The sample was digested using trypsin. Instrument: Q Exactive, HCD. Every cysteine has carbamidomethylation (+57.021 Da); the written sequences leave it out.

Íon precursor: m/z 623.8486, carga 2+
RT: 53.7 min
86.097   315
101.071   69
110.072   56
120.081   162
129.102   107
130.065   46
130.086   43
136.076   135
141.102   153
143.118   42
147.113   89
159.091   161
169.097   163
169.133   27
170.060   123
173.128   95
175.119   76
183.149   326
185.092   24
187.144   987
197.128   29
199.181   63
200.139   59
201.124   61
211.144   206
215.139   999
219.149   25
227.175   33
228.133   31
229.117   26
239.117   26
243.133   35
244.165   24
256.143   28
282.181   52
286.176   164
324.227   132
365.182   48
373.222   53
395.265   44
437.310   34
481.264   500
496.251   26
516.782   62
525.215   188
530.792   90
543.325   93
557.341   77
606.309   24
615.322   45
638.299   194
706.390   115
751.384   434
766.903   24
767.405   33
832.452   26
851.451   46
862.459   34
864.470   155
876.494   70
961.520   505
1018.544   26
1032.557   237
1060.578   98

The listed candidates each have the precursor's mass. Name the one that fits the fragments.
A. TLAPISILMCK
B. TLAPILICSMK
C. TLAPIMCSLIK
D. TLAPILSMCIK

(B)
How many b and y ions does each candidate match? 9 for A, 12 for B, 9 for C and 10 for D.

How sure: 0.99
Identified fragments:
86.097: imm. L/I
129.102: y1-H2O
130.086: y1-NH3
141.102: internal AP-CO
147.113: y1
169.097: internal AP
183.149: internal PI-CO
187.144: a2
197.128: b2-H2O
199.181: internal IL-CO
211.144: internal PI
215.139: b2
227.175: internal IL
282.181: internal LAP
286.176: b3
324.227: internal PIL
365.182: y3
395.265: internal LAPI
437.310: internal PILI
481.264: y8++
516.782: y9++
525.215: y4
638.299: y5
751.384: y6
864.470: y7
961.520: y8
1032.557: y9
Another precursor seems to contribute: WPSGLYGLPTR, 2+, precursor 623.83. Ions: y1 175.119, y3 373.222, y5 543.325, y6 706.390, y8 876.494, y10 1060.578